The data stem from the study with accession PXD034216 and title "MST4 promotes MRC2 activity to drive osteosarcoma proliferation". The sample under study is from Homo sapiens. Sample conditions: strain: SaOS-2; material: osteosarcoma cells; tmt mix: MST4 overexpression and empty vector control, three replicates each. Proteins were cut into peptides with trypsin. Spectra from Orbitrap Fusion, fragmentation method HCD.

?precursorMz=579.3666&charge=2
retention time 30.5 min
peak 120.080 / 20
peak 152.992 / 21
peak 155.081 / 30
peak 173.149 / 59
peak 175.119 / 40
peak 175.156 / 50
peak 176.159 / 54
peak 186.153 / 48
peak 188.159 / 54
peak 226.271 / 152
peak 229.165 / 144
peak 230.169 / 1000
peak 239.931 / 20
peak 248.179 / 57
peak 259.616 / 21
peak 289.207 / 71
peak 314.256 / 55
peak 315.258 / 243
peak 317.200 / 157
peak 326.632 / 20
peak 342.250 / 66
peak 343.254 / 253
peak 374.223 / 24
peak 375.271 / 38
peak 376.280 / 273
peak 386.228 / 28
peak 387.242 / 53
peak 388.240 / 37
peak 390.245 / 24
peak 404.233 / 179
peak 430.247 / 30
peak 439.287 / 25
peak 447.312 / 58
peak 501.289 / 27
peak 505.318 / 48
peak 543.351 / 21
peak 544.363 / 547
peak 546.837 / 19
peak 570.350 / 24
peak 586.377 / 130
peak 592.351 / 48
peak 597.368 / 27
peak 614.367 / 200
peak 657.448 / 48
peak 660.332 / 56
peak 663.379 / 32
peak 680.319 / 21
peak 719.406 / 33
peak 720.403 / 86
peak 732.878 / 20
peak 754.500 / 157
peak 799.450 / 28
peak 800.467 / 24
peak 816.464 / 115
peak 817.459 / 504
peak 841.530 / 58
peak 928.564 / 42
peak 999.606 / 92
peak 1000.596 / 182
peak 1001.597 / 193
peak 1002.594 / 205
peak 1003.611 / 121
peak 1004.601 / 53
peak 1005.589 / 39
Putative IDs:
#1 [TMT6plex]-SSPLPAK[TMT6plex], 0.99
Modified residues: a TMT 6/10/11-plex tag on the N-terminus and a TMT 6/10/11-plex tag on K7 | Chemical formula: C47[13C]8H94N10[15N]2O14 | Error: -3.0 ppm | Matched intensity: 44% | Bonds covered: 6 of 6 | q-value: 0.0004 | Protein: 7SK snRNA methylphosphate capping enzyme (MEPCE, Q7L2J0) | Taxon: Homo sapiens | Measured neutral mass: 1156.719 Da
Peak assignments:
* 230.169 = whole tag
* 289.207 = a1
* 317.200 = b1
* 376.280 = y1
* 404.233 = b2
* 447.312 = y2
* 501.289 = b3
* 544.363 = y3
* 586.377 = a4
* 614.367 = b4
* 657.448 = y4
* 754.500 = y5
* 841.530 = y6